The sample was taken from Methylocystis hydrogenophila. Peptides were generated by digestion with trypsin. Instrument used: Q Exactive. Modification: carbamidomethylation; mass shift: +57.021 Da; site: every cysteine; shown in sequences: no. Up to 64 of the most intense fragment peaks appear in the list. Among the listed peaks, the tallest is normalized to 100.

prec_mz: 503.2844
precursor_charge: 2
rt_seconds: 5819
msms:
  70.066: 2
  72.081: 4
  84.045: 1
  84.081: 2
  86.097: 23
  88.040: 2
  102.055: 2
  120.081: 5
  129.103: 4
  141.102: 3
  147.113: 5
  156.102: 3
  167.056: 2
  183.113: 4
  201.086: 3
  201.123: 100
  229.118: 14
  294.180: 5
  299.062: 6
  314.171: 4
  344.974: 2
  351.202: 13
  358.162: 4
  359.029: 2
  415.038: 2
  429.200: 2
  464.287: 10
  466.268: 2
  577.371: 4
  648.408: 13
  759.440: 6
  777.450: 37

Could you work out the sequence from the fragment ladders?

The neutral mass is 1004.554 Da for the 2+ precursor at m/z 503.2844.

The y series goes from the C-terminus, and its starting value is water plus a proton (19.018):
y1 147.113: +128.095 = K
y2 294.180: +147.067 = F
y3 351.202: +57.022 = G
y4 464.287: +113.085 = L/I
y5 577.371: +113.084 = L/I
y6 648.408: +71.037 = A
y7 777.450: +129.042 = E
Step from the final y ion to the whole peptide (MH+): 228.11 = perhaps D + L/I, or E + V, or M + P (order unknown)

Beginning at a proton (1.007), read the b ions from the N-terminus:
b2 229.118: +228.111 = perhaps D + L/I, or E + V, or M + P (order unknown)
b3 358.162: +129.044 = E
b4 429.200: +71.038 = A

That gives [gap 228.111]EALLGFK; these steps do not settle the rest. Leu and Ile weigh the same, so both are written L.

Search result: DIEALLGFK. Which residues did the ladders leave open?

228.111 = DI (calculated 228.111)
Whole peptide: calculated 1004.554 Da, measured 1004.554.

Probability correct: 0.99
Peak identities:
y1 147.113
y2 294.180
y3 351.202
y4 464.287
y5 577.371
y6 648.408
y7 777.450
b2 229.118
b3 358.162
b4 429.200
y1-H2O 129.103
y7-H2O 759.440
a1 88.040
a2 201.123
int. EA 201.086
int. IEA 314.171
immonium E-H2O 84.045
immonium K-NH3 84.081
immonium L/I 86.097
immonium E 102.055
immonium F 120.081